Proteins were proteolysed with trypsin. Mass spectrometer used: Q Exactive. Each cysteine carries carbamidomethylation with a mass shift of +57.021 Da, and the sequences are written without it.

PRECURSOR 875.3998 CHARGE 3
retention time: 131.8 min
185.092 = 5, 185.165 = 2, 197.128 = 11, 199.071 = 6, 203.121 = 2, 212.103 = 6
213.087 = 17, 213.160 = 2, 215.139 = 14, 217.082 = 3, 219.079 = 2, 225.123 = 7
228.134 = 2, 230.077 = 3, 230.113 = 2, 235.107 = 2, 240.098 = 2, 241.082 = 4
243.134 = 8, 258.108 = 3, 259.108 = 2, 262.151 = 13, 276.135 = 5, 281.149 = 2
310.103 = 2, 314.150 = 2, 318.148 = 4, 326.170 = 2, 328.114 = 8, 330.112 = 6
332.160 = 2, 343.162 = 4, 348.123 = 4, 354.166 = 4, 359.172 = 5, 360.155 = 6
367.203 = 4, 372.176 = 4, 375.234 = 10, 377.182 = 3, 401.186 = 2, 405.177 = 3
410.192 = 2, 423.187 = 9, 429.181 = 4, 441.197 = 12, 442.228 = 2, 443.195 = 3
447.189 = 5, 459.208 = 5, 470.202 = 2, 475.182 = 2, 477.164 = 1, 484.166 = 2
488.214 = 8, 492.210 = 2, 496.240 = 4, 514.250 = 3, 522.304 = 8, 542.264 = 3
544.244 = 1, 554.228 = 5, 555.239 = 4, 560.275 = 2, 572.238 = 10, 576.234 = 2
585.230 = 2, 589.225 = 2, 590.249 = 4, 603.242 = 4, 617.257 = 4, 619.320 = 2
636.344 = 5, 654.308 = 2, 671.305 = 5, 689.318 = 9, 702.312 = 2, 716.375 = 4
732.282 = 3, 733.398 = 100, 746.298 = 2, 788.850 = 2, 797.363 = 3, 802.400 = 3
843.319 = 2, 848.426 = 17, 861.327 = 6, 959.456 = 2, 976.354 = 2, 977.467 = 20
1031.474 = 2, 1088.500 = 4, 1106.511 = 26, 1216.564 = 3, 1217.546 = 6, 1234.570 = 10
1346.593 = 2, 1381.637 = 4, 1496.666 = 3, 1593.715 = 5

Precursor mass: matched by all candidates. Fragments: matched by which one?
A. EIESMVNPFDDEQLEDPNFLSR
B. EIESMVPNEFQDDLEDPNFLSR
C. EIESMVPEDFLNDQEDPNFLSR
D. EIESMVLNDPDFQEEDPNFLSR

The answer is EIESMVLNDPDFQEEDPNFLSR, option D. Matched b and y ions: 13 for A, 13 for B, 13 for C and 21 for D.

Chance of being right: 0.99
Matched peaks: 185.092 (int DP-CO), 185.165 (int VL-CO), 199.071 (int ES-H2O), 212.103 (int PN), 213.087 (int DP), 213.160 (int VL), 215.139 (a2), 217.082 (int ES), 219.079 (int SM), 225.123 (b2-H2O), 228.134 (int LN), 230.077 (int ND), 230.113 (int QE-CO), 240.098 (int QE-H2O), 243.134 (b2), 258.108 (int QE), 262.151 (y2), 276.135 (int FQ), 318.148 (int SMV), 328.114 (int DPD), 330.112 (int ESM-H2O), 343.162 (int LND), 348.123 (int ESM), 354.166 (b3-H2O), 359.172 (int PNF), 360.155 (int PDF), 367.203 (y6++), 372.176 (b3), 375.234 (y3), 405.177 (int FQE), 441.197 (b4-H2O), 442.228 (int VLND), 447.189 (int ESMV), 459.208 (b4), 475.182 (int DPDF), 488.214 (int PDFQ), 522.304 (y4), 572.238 (b5-H2O), 590.249 (b5), 617.257 (int PDFQE), 619.320 (y5-NH3), 636.344 (y5), 671.305 (b6-H2O), 689.318 (b6), 716.375 (y6-NH3), 733.398 (y6), 746.298 (int PDFQEE), 788.850 (y13-NH3++), 797.363 (y13++), 802.400 (b7), 848.426 (y7), 959.456 (y8-H2O), 977.467 (y8), 1031.474 (b9), 1088.500 (y9-H2O), 1106.511 (y9), 1216.564 (y10-H2O), 1217.546 (y10-NH3), 1234.570 (y10), 1381.637 (y11), 1496.666 (y12), 1593.715 (y13)